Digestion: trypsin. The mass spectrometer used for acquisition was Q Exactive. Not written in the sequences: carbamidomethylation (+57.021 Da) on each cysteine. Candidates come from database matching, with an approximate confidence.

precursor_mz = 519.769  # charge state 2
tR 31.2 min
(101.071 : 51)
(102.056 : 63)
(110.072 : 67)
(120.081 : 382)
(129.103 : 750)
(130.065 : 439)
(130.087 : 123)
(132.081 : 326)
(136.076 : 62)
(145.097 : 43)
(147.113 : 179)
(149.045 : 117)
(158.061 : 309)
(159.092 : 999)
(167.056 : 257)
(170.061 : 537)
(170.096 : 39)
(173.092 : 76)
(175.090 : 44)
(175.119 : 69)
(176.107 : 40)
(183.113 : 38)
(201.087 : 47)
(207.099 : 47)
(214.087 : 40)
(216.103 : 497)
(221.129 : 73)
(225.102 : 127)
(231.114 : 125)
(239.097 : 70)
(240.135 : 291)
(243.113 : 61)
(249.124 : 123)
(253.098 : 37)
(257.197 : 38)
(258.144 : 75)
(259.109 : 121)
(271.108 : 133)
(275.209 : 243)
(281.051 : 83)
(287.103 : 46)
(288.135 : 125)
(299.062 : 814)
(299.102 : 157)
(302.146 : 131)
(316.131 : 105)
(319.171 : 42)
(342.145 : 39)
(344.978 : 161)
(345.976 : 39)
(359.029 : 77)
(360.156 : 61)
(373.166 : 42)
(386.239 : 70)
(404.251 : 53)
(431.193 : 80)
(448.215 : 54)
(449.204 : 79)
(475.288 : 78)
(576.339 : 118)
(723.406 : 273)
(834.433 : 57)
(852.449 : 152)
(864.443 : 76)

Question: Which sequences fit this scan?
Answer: WEFTAEKK, probability 0.99

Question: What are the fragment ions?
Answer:
- 102.06: immonium E
- 120.08: immonium F
- 129.10: y1-18
- 130.09: y1-17
- 147.11: y1
- 159.09: immonium W
- 257.20: y2-18
- 275.21: y2
- 288.14: a2
- 316.13: b2
- 386.24: y3-18
- 404.25: y3
- 449.20: EFTA internal
- 475.29: y4
- 576.34: y5
- 723.41: y6
- 834.43: y7-18
- 852.45: y7

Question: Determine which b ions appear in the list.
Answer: b2.

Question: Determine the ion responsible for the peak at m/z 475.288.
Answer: That peak, m/z 475.288, is y4: the last 4 residues (AEKK), charge 1+.